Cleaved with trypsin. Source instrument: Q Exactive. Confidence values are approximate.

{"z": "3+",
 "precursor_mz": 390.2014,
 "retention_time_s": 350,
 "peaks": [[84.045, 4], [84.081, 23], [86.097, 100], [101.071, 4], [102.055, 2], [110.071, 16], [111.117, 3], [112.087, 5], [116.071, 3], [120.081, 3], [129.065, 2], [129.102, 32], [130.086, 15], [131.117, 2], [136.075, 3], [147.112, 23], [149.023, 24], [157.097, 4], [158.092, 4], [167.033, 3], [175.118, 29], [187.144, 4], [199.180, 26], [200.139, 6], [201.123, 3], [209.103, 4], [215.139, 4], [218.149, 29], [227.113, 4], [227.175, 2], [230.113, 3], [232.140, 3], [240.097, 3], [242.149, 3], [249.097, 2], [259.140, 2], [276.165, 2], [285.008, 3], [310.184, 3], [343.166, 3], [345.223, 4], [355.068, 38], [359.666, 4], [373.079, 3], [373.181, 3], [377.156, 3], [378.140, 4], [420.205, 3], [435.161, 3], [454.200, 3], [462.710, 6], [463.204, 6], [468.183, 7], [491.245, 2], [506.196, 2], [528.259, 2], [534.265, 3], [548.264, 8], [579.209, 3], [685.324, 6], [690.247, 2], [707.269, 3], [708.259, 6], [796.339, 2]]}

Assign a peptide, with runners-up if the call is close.
LIQEHGASDAK
P(correct): 0.99
Alternatives: none found

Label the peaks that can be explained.
84.045 (imm(E-H2O)), 84.081 (imm(K-NH3)), 86.097 (imm(L/I)), 101.071 (imm(Q)), 102.055 (imm(E)), 110.071 (imm(H)), 129.065 (GA internal), 129.102 (y1-H2O+), 130.086 (y1-NH3+), 147.112 (y1+), 199.180 (a2+), 200.139 (y2-H2O+), 201.123 (y2-NH3+), 218.149 (y2+), 227.175 (b2+), 242.149 (IQ internal), 343.166 (y7++), 420.205 (y4+), 462.710 (y9-H2O++), 463.204 (y9-NH3++), 491.245 (y5+), 528.259 (y10++), 548.264 (y6+), 685.324 (y7+)

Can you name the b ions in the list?
b2.

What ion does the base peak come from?
The peak at m/z 86.097 is the ion imm(L/I), which here means the immonium ion of leucine or isoleucine.

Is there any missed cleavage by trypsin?
Zero missed sites.

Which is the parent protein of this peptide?
Uncharacterized protein (NITMOv2_4574, A0A0K2GK18), residues 216 to 226.